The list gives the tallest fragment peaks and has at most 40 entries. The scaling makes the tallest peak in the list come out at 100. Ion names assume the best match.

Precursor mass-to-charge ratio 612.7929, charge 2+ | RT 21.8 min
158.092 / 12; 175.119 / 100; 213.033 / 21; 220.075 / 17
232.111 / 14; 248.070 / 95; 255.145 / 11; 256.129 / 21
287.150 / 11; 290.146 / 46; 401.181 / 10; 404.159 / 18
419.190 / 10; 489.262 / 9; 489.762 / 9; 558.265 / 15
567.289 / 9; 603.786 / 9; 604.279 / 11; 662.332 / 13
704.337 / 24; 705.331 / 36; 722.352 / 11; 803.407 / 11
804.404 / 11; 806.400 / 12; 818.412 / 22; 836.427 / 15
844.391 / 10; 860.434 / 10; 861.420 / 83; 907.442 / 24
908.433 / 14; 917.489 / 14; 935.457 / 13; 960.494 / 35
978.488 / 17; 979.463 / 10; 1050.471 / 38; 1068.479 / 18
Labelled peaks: 175.119 -> y1 +R; 290.146 -> y2 +D; 419.190 -> y3 +E; 722.352 -> y5 +FR; 489.262 -> y8^2 +VGV; 248.070 -> b2 +SC[Carbamidomethyl]; 404.159 -> b4 +VG; 806.400 -> b7 +VFR; 1050.471 -> b9 +ED; 158.092 -> y1-NH3; 401.181 -> y3-H2O; 558.265 -> y4-NH3; 704.337 -> y5-H2O; 705.331 -> y5-NH3; 803.407 -> y6-H2O; 804.404 -> y6-NH3; 860.434 -> y7-H2O; 861.420 -> y7-NH3; 960.494 -> y8-NH3; 220.075 -> a2; 603.786 -> parent-H2O^2; 604.279 -> parent-NH3^2; 489.762 -> y8^2+i
Peptide call: SC[Carbamidomethyl]VGVFREDR
Est. probability: 99%
Modifications: carbamidomethylation on C2
Error: -0.4 ppm
Source protein: Heat shock 70 kDa protein (MMYC01_202034, A0A175WDC7)
Location: 14-23
Measured neutral mass: 1223.571 Da
Peptide ends: one end was not made by the enzyme

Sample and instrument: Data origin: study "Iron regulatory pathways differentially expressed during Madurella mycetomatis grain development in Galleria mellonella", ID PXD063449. Sampled organism(s): Madurella mycetomatis. Conditions of this sample: strain: MM55; material: mycelia; treatment: iron limitation; time: 7 days; medium: iron-deplete yeast nitrogen base with glucose and glutamine, pH 6.5; extract: SDS lysate, FASP tryptic digest. Protease: trypsin. Instrument and fragmentation method: Q Exactive, HCD.